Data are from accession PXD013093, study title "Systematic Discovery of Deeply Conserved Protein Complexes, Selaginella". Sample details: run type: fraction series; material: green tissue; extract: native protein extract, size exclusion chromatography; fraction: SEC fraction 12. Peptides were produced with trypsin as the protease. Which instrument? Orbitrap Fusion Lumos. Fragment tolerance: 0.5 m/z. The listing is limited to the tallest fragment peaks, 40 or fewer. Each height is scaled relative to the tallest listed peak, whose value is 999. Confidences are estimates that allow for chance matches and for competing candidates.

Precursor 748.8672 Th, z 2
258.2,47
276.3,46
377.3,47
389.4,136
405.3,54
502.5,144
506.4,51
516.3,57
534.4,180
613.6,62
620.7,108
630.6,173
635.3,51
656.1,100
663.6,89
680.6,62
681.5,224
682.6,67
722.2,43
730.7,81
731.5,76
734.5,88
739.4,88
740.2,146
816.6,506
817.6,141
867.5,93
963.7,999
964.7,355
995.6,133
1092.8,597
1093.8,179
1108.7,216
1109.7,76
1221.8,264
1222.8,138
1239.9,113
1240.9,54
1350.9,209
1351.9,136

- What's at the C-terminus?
  Lysine [K].

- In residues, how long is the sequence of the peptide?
  13 residues long.

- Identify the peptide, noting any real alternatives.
  ADAFEFADQLLEK
Confidence in the match: 99%

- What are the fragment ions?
  258.2 b3, 276.3 y2, 377.3 a4, 389.4 y3, 405.3 b4, 502.5 y4, 506.4 a5, 516.3 b5-H2O, 534.4 b5, 613.6 y5-NH3, 620.7 y10²⁺, 630.6 y5, 656.1 y11²⁺, 663.6 b6-H2O, 681.5 b6, 682.6 b6 M+1, 734.5 b7-H2O, 740.2 prec-H2O²⁺, 816.6 y7, 817.6 y7 M+1, 867.5 b8, 963.7 y8, 964.7 y8 M+1, 995.6 b9, 1092.8 y9, 1093.8 y9 M+1, 1108.7 b10, 1109.7 b10 M+1, 1221.8 b11 or y10-H2O, 1239.9 y10, 1240.9 y10 M+1, 1350.9 b12, 1351.9 b12 M+1

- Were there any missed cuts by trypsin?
  No missed sites.

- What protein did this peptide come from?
  TPM domain-containing protein (SELMODRAFT_133436, D8T707), residues 95 to 107 (shared; other genes: 2).

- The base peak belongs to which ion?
  The m/z 963.7 peak is y8, meaning the last 8 residues (FADQLLEK), charge 1+.

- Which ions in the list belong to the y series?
  y2, y3, y4, y5, y7, y8, y9, y10 and y11.